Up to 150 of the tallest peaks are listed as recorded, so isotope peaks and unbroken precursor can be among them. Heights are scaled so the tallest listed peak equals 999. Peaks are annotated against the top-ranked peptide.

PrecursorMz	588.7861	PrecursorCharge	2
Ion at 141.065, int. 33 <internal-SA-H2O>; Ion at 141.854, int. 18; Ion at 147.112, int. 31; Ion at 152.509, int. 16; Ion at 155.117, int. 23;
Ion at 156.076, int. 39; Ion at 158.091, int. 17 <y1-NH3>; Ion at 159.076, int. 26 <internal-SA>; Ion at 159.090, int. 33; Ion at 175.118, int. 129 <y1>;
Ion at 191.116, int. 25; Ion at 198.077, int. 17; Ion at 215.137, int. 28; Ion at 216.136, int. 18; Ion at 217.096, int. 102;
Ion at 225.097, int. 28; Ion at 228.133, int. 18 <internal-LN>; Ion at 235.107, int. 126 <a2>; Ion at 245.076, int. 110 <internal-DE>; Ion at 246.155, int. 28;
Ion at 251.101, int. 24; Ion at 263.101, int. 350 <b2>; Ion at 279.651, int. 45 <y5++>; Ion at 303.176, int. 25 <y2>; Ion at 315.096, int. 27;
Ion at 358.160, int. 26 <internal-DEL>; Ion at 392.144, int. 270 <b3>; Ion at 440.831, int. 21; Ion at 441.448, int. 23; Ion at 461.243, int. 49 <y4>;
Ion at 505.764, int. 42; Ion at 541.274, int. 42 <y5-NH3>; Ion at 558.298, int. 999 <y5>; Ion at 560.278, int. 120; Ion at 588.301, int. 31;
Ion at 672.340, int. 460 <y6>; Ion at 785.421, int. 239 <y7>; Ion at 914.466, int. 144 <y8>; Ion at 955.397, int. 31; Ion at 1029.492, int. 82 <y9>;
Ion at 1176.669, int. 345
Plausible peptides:
* FDELNPSAQR [99%]
Molecular formula: C50H77N15O18 | Calculated mass: 1175.5571 Da | Matched intensity: 75% | Cleavages seen: 8 of 9 | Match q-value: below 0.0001 | From protein: Sarcoplasmic/endoplasmic reticulum calcium ATPase 2 (ATP2A2, P16615) | Protein's organism: Homo sapiens | Termini: one end was not made by the enzyme | Stretches of unproven order: S7-A8

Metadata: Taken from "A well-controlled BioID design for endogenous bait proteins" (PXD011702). Origin (species): Homo sapiens. The sample: strain: HCT116; material: cells; treatment: doxorubicin and biotin; dose: doxorubicin 1 µM; biotin 50 µM; time: 24 h; medium: McCoy's 5A with dialyzed FBS; extract: streptavidin enrichment of biotinylated proteins. The proteins underwent trypsin digestion. The experiment used Q Exactive as its mass spectrometer. Fragment m/z values are singly charged equivalents where a charge could be assigned, and as recorded otherwise.